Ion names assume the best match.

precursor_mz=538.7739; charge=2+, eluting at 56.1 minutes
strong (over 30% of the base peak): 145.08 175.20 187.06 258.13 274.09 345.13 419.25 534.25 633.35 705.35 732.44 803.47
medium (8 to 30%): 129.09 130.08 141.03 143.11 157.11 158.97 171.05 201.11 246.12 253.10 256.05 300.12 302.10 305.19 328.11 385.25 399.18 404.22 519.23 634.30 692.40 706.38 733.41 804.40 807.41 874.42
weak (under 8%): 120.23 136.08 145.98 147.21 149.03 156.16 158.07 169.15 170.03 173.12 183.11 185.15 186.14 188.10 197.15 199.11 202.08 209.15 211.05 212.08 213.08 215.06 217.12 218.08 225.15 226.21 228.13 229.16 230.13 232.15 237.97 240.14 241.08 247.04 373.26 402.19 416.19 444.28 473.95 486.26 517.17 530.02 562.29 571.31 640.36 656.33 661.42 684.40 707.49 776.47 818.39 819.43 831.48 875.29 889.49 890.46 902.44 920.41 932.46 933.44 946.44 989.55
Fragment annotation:
mz,ion
175.20,y1
419.25,y3
534.25,y4
633.35,y5
732.44,y6
803.47,y7
932.46,y8
989.55,y9
145.08,b2
274.09,b3
345.13,b4
444.28,b5
902.44,b9
157.11,y1-H2O
256.05,b3-H2O
328.11,b4-NH3
640.36,b7-H2O
246.12,a3
416.19,a5
874.42,a9
634.30,y5 13C
733.41,y6 13C
804.40,y7 13C
933.44,y8 13C
Sequences that fit:
1) SGEAVVDMLR (0.99)
Formula: C44H77N13O16S | Calculated mass: 1075.5332 Da | Mass error: +0.0 ppm | Matched intensity: 50% | Cleavages seen: 8 of 9 | Protein match: Dihydroxy-acid dehydratase (ilvD, I7FCR6) | Position in protein: 250-259 | Protein's organism: Mycolicibacterium smegmatis | Neutral mass: 1075.533 Da

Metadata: Source organism: Mycolicibacterium smegmatis. Recorded for this sample: material: whole cells; medium: Middlebrook 7H9; time: mid-exponential phase (OD600 0.8); genotype: nagA deletion mutant. Cleaved with trypsin. The instrument used was Orbitrap Fusion. Fragment tolerance: 0.5 m/z.